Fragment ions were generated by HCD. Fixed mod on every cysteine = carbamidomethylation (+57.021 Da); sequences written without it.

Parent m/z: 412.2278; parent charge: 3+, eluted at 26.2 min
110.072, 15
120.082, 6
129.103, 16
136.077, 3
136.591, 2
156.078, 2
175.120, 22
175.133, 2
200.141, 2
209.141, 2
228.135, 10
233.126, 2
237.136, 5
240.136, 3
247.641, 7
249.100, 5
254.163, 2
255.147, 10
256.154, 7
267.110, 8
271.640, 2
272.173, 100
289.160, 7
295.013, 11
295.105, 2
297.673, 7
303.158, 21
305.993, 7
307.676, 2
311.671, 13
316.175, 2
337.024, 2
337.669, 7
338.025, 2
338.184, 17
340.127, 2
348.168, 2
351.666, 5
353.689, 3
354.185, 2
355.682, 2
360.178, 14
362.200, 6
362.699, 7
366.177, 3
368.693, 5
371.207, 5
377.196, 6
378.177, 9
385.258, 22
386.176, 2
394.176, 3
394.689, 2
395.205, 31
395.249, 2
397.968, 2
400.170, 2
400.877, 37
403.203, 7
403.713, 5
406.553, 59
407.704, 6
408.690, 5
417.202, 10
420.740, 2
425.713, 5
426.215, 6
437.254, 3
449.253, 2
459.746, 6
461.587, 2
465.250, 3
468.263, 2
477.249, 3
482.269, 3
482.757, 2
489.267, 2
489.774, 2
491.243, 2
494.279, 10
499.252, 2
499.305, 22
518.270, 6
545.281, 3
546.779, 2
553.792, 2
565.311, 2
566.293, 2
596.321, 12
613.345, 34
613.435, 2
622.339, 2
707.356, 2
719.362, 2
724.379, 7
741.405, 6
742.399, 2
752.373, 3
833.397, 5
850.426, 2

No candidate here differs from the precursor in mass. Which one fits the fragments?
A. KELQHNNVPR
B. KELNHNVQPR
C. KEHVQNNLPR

C.

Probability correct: 99%
Ion assignments:
110.072: imm. H
136.591: y2++
175.120: y1
200.141: internal VQ-CO
209.141: internal HV-CO
228.135: internal VQ
237.136: internal HV
240.136: b2-H2O
247.641: b4++
249.100: internal EH-H2O
254.163: y2-H2O
255.147: y2-NH3
267.110: internal EH
272.173: y2
303.158: b5-NH3++
311.671: b5++
348.168: internal EHV-H2O
360.178: b6-NH3++
366.177: internal EHV
368.693: b6++
371.207: y6++
377.196: b3-H2O
378.177: b3-NH3
385.258: y3
395.205: b3
406.553: prec-NH3+++
417.202: b7-NH3++
420.740: y7++
425.713: b7++
426.215: b7++ isotope
477.249: b4-NH3
482.269: y4-NH3
489.267: y8++
494.279: b4
499.305: y4
545.281: y9-NH3++
553.792: y9++
596.321: y5-NH3
613.345: y5
622.339: b5
724.379: y6-NH3
741.405: y6
833.397: b7-NH3
850.426: b7